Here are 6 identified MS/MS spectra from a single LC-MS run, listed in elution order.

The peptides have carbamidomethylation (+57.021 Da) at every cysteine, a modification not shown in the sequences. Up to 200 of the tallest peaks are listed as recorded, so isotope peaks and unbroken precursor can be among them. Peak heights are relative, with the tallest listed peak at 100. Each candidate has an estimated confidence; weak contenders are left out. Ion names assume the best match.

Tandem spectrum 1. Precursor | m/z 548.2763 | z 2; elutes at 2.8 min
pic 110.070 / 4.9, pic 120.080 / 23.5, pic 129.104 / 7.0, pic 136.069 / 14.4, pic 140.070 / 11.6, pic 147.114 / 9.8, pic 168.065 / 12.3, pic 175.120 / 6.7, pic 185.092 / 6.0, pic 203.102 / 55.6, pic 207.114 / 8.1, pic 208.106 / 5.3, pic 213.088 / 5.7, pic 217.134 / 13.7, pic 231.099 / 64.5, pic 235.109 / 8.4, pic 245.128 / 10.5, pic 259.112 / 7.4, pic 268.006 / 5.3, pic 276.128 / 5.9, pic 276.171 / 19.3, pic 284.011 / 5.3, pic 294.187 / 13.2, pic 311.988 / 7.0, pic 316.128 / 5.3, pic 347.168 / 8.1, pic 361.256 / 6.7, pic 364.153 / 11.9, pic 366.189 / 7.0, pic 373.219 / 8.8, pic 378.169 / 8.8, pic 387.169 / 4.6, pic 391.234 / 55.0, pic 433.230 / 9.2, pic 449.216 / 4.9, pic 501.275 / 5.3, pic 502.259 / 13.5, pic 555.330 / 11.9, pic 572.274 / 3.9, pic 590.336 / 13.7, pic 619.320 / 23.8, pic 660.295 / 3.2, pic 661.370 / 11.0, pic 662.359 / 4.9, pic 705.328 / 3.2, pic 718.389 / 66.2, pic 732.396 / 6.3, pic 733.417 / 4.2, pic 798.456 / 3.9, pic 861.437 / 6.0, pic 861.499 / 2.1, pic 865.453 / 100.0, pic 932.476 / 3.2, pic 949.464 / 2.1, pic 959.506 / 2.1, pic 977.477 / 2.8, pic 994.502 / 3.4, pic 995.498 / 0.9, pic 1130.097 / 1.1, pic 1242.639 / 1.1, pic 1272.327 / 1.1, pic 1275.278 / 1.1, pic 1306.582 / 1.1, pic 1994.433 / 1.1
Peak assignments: y1 +K (147.114), y2 +F (294.187), y3 +P (391.234), y5 +AQ (590.336), y6 +A (661.370), y7 +G (718.389), y8 +F (865.453), y8^2 (433.230), y9 +E (994.502), b2 +TE (231.099), b3 +F (378.169), b7 (705.328), b9 +PF (949.464), y1-18 (129.104), y2-18 (276.171), y4-17 (502.259), y9-17 (977.477), b2-18 (213.088), a2 (203.102), PF-28 internal (217.134), PF internal (245.128), immonium F (120.080), y9 iso1 (995.498)
Peptide candidates:
  TEFGAAQPFK [99%]
PTMs: none | Mass error: -1.5 ppm | Share of listed intensity explained: 67%

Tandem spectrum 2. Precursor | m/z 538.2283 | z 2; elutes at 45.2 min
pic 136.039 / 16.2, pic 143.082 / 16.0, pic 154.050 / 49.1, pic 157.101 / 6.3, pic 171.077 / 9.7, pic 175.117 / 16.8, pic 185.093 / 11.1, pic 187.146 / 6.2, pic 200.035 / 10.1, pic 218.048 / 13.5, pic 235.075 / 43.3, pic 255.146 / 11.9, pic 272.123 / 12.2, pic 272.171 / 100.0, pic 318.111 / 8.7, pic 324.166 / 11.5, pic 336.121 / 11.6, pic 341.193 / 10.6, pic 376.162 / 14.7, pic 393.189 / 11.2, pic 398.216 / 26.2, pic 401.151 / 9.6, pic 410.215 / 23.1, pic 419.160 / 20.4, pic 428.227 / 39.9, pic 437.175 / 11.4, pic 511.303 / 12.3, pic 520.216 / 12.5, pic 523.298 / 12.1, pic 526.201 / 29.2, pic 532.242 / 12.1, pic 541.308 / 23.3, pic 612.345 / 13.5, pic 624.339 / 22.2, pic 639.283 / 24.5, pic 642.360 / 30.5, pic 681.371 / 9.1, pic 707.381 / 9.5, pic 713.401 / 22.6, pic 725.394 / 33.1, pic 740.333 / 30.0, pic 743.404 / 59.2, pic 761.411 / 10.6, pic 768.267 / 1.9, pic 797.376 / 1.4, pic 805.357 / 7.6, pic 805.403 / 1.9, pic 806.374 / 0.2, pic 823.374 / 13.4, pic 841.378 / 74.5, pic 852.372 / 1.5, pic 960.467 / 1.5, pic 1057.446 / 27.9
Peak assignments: y1 +R (175.117), y2 +P (272.171), y4 +SS[Phospho] (526.201), y5 +I (639.283), y6 +T (740.333), y7 +T (841.378), b2 +SM[Oxidation] (235.075), b3 +T (336.121), b4 +T (437.175), y2-17 (255.146), y3-98 (341.193), y4-98 (428.227), y5-98 (541.308), y6-98 (642.360), y7-98 (743.404), y7-18 (823.374), b2-64 (171.077), b3-64 (272.123), b3-18 (318.111), b4-18 (419.160), b5-18 (532.242)
Peptide candidates:
  SM[Oxidation]TTISS[Phospho]PR [98%]
PTMs: oxidation on M2 and phosphorylation on S7 | Mass error: +0.3 ppm | Share of listed intensity explained: 58%

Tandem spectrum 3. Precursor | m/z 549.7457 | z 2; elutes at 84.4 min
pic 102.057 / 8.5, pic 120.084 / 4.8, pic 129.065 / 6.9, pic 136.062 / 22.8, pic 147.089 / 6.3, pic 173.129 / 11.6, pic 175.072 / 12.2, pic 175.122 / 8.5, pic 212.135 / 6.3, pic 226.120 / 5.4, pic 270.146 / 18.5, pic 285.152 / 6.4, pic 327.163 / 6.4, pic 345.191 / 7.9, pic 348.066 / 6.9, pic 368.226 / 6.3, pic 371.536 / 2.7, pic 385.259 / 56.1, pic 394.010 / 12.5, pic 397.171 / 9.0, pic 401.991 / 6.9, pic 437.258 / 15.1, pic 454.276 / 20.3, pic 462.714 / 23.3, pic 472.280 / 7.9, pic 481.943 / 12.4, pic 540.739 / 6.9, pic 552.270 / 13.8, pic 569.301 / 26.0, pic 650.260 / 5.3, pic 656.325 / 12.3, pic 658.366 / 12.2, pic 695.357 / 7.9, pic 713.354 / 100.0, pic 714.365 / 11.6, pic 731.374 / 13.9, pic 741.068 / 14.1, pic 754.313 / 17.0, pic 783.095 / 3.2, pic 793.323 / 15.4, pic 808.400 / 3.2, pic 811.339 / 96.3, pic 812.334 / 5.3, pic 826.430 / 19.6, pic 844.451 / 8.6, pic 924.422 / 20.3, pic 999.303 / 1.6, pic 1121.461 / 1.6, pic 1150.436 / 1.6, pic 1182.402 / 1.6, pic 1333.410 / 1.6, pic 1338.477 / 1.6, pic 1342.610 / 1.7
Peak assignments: y1 +R (175.122), y3 +PL (385.259), y6 +SDS[Phospho] (754.313), y7 +G (811.339), y8 +L (924.422), y8^2 (462.714), b2 +SS (175.072), y3-17 (368.226), y4-98 (454.276), y5-98 (569.301), y5-17 (650.260), y5-98^2 (285.152), y7-98 (713.354), y7-18 (793.323), y7-18^2 (397.171), b3-18 (270.146), b4-18 (327.163), prec-18^2 (540.739)
Peptide candidates:
  SSLGSDS[Phospho]PLR [99%]
PTMs: phosphorylation on S7 | Mass error: +1.3 ppm | Share of listed intensity explained: 62%

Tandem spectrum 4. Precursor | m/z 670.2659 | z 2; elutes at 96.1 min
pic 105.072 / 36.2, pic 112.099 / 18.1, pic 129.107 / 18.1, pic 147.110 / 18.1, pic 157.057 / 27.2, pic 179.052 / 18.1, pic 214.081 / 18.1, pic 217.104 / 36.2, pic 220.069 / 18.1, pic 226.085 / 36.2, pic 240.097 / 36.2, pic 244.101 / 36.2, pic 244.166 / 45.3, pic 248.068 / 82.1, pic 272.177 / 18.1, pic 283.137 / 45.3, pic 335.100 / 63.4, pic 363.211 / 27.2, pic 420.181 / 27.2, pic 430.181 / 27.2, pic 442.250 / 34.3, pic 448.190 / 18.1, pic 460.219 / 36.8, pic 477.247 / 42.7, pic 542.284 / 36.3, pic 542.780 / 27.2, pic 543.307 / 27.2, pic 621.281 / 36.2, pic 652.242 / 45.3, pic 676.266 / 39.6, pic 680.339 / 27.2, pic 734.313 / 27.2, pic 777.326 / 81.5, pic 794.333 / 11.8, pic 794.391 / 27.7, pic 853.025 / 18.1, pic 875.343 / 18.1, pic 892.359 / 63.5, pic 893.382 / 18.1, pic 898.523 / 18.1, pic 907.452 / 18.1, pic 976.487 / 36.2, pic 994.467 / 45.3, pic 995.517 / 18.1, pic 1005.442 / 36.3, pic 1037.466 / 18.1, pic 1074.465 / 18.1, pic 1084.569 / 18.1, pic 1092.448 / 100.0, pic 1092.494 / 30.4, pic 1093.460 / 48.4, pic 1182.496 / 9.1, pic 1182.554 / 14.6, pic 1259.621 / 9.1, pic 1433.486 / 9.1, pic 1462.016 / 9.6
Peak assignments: y5 (676.266), y6 +T (777.326), y7 +D (892.359), y8 +L (1005.442), y9 +S (1092.448), b2 +SC (248.068), b3 +S (335.100), b4 +L (448.190), y4-98 (477.247), y8-98 (907.452), y9-98 (994.467), y9-18 (1074.465), b4-18 (430.181), prec-98^2 (621.281), y9 iso1 (1093.460)
Peptide candidates:
  SCSLDTTNS[Phospho]FK [95%]
PTMs: phosphorylation on S9 | Mass error: +0.7 ppm | Share of listed intensity explained: 41%

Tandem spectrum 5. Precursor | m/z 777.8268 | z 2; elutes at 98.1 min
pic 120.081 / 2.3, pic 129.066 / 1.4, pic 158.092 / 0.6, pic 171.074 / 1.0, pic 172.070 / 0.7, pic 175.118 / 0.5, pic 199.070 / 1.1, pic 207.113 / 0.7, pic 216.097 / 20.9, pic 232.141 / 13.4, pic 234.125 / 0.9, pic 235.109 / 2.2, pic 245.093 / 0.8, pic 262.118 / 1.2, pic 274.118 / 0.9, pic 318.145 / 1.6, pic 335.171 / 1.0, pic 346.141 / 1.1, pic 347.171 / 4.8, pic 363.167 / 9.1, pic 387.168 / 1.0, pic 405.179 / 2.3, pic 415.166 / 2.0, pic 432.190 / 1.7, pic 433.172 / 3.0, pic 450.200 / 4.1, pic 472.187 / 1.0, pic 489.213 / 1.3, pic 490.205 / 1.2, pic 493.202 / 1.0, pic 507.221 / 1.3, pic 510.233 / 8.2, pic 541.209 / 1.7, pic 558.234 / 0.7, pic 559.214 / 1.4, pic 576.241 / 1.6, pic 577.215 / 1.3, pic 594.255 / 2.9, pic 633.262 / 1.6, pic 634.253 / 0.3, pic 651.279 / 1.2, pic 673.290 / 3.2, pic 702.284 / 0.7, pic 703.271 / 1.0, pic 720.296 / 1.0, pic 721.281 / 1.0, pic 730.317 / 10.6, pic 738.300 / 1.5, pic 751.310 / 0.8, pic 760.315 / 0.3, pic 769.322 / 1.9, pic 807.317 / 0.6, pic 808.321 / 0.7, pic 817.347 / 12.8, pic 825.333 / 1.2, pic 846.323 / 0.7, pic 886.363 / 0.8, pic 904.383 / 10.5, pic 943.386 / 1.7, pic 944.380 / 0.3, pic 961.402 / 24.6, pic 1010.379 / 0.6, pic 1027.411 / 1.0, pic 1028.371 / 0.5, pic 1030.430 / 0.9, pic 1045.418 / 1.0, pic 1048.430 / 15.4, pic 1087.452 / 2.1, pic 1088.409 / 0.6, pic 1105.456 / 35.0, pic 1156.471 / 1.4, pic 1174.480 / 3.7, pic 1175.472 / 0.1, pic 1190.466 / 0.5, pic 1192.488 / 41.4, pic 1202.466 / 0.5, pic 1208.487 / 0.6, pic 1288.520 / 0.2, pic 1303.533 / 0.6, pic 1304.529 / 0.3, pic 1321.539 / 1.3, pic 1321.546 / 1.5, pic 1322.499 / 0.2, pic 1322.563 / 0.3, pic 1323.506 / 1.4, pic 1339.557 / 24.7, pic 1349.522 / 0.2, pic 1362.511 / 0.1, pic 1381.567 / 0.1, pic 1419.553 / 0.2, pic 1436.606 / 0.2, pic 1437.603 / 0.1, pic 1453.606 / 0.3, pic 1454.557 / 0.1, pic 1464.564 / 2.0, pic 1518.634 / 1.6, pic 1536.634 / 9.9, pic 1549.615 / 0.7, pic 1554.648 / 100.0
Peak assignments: y1 +R (175.118), y2 +G (232.141), y3 +D (347.171), y4 +Y (510.233), y5 +Y (673.290), y6 +G (730.317), y7 +S (817.347), y8 +S (904.383), y9 +G (961.402), y10 +S (1048.430), y11 +G (1105.456), y12 +S (1192.488), y13 +F (1339.557), y14 +N (1453.606), b2 +TN (216.097), b3 +F (363.167), b4 +S (450.200), b5 +G (507.221), b6 +S (594.255), b7 +G (651.279), b8 +S (738.300), b9 +S (825.333), b11 +GY (1045.418), b12 +Y (1208.487), b13 +D (1323.506), y1-17 (158.092), y4-17 (493.202), y8-18 (886.363), y9-18 (943.386), y10-18 (1030.430), y11-18 (1087.452), y11-17 (1088.409), y12-18 (1174.480), y13-18 (1321.546), b2-17 (199.070), b3-17 (346.141), b4-18 (432.190), b4-17 (433.172), b5-18 (489.213), b6-18 (576.241), b6-17 (577.215), b7-18 (633.262), b7-17 (634.253), b8-18 (720.296), b8-17 (721.281), b9-18 (807.317), b9-17 (808.321), b11-18 (1027.411), b12-18 (1190.466), b14-18 (1362.511), a3 (335.171), prec-17^2 (769.322), prec (1554.648), FS-28 internal (207.113), NF-28 internal (234.125), FS internal (235.109), NF internal (262.118), immonium F (120.081)
Peptide candidates:
  TNFSGSGSSGYYDGR [99%]
PTMs: none | Mass error: +0.5 ppm | Share of listed intensity explained: 90%

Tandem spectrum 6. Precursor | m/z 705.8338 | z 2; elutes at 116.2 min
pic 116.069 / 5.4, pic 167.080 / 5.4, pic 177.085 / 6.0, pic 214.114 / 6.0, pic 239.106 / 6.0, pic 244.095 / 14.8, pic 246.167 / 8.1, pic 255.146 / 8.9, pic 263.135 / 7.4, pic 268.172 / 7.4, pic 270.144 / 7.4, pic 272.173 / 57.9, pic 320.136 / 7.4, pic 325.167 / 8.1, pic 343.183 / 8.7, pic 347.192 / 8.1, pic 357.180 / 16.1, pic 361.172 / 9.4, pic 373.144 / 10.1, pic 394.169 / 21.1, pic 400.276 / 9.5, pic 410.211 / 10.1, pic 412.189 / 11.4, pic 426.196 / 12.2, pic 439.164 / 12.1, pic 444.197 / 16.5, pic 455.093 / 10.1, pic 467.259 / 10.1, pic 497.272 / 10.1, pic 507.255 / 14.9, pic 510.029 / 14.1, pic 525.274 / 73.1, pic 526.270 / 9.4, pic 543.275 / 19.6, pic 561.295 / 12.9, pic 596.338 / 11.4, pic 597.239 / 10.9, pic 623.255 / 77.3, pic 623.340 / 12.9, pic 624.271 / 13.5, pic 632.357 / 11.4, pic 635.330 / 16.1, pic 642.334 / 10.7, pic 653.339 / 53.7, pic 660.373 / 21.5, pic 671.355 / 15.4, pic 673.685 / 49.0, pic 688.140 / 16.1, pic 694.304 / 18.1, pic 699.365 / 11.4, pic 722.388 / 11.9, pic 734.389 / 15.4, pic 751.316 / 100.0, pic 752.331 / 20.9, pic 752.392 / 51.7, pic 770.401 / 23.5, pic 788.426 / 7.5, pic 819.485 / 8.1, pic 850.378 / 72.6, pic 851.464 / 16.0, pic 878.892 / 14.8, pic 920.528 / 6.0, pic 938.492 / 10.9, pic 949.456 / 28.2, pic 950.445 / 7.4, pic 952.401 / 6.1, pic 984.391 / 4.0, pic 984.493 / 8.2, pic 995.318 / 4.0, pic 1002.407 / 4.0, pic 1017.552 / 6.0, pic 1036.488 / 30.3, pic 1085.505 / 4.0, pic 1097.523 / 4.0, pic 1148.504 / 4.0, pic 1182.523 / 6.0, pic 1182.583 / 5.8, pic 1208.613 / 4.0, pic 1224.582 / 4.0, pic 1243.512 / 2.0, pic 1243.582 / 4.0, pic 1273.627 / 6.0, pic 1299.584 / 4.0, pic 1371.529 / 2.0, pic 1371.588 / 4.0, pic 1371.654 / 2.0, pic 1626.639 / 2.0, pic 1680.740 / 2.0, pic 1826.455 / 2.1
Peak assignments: y2 +PR (272.173), y3 +S[Phospho] (439.164), y5 +PS (623.255), y6 +A (694.304), y7 +G (751.316), y8 +V (850.378), y9 +V (949.456), y10 +S (1036.488), b6 (561.295), b9 +VGA (788.426), y2-17 (255.146), y5-98 (525.274), y7-98 (653.339), y8-98 (752.392), y9-98 (851.464), y10-98 (938.492), b3-18 (244.095), b4-18 (357.180), b6-18 (543.275), b7-18 (642.334), b8-18 (699.365), b9-18 (770.401)
Peptide candidates:
  SSSLSVVGAPSS[Phospho]PR [95%]
PTMs: phosphorylation on S12 | Mass error: -1.5 ppm | Share of listed intensity explained: 54%

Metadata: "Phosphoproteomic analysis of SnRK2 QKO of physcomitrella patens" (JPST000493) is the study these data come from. Recorded for this sample: organism: Physcomitrella patens. Proteolytic enzyme: trypsin. Instrument used: TripleTOF 5600.